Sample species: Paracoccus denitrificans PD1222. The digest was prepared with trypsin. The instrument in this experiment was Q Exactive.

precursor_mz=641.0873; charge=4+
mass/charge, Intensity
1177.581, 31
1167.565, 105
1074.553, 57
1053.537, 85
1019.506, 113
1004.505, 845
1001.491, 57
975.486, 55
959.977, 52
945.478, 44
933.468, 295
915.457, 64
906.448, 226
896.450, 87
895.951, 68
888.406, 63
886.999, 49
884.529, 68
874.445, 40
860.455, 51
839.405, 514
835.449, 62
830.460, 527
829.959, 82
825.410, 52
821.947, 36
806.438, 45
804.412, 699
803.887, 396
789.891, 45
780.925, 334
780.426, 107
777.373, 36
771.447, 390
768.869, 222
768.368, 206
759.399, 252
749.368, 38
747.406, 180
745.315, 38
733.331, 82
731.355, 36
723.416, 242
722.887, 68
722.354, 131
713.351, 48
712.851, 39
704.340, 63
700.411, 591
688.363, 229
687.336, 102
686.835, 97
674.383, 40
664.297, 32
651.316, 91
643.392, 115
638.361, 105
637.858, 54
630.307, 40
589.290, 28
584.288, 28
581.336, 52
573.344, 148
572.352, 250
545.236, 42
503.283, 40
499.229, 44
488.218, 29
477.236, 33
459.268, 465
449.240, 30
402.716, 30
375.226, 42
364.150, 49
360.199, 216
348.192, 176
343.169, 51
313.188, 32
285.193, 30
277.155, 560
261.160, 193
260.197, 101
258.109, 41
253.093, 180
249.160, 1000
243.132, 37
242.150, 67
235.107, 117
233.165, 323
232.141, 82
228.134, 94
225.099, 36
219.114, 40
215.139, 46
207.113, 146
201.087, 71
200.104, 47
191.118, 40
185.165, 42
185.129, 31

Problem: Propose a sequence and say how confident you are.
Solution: AYPTHYPPHITEQAAIAGALVQGR, 99%

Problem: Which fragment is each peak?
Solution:
y2: 232.14
y3: 360.20
y4: 459.27
y5: 572.35
y6: 643.39
y7: 700.41
y8: 771.45
y9: 884.53
b2: 235.11
b6: 733.33
b10: 1177.58
b10²⁺: 589.29
b12²⁺: 704.34
b13²⁺: 768.37
b14²⁺: 803.89
b15²⁺: 839.41
b16²⁺: 895.95
b18²⁺: 959.98
y3-NH3: 343.17
a2: 207.11
internal AGA: 200.10
internal IAG: 242.15
internal AIAG: 313.19
internal YPTH: 499.23
b13²⁺ isotope: 768.87
b16²⁺ isotope: 896.45

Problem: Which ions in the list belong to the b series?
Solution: b2, b6, b10, b12, b13, b14, b15, b16 and b18.

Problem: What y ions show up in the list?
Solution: y2, y3, y4, y5, y6, y7, y8 and y9.